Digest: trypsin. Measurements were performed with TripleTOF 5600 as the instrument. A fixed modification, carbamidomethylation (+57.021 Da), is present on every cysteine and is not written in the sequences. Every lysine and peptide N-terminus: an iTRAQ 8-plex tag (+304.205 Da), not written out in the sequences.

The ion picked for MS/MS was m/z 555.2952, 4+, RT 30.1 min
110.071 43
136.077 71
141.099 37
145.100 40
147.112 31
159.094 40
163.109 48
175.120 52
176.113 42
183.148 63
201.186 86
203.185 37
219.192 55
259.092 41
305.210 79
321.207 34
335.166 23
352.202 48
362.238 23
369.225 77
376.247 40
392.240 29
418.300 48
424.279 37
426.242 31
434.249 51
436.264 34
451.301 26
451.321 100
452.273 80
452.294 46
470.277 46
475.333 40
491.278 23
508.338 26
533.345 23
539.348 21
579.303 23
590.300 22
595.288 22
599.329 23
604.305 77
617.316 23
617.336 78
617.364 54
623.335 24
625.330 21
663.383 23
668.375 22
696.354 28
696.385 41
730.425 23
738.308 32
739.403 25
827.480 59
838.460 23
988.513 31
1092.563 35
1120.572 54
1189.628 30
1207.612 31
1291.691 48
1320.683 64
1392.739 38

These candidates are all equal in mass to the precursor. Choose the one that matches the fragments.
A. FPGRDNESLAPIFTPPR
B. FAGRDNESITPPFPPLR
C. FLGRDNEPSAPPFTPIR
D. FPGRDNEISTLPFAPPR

Choose A, FPGRDNESLAPIFTPPR. For the b and y ions, the match counts are 12 for A, 3 for B, 7 for C and 6 for D.

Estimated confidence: 0.99
Ion assignments: 175.12: y1, 305.21: intact tag, 352.20: y3-NH3, 369.23: y3, 424.28: a1, 452.27: b1, 470.28: y4, 595.29: b8-H2O^2, 599.33: y5-H2O, 604.31: b8^2, 617.34: y5, 696.35: b10^2, 730.43: y6, 827.48: y7, 1092.56: a7, 1120.57: b7, 1207.61: b8, 1320.68: b9